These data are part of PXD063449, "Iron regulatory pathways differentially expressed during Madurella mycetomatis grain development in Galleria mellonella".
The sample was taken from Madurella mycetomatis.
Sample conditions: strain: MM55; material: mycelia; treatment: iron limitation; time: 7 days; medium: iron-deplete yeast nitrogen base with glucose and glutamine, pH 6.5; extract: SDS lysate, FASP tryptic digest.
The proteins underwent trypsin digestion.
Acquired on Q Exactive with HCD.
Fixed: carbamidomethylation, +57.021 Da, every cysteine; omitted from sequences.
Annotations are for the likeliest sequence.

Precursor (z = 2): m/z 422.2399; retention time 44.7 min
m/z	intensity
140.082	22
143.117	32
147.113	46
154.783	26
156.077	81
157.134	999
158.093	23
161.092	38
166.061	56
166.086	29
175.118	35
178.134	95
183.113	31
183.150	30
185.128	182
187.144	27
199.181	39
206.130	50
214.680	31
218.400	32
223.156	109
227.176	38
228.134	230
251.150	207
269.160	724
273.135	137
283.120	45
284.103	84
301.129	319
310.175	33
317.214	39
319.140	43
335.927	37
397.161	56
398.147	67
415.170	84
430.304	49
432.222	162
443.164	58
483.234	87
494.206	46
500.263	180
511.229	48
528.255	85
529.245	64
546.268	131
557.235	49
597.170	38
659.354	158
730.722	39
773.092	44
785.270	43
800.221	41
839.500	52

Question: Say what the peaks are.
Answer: a2 at 157.134, b2 at 185.128, int(IL-CO) at 199.181, int(IL) at 227.176, int(LN) at 228.134, y2-H2O at 251.150, y2 at 269.160, int(YH-CO) at 273.135, int(YH) at 301.129, int(NYH) at 415.170, y3 at 432.222, y4-H2O at 528.255, y4-NH3 at 529.245, y4 at 546.268, y5 at 659.354

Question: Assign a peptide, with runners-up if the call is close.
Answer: AILNYHL [95%]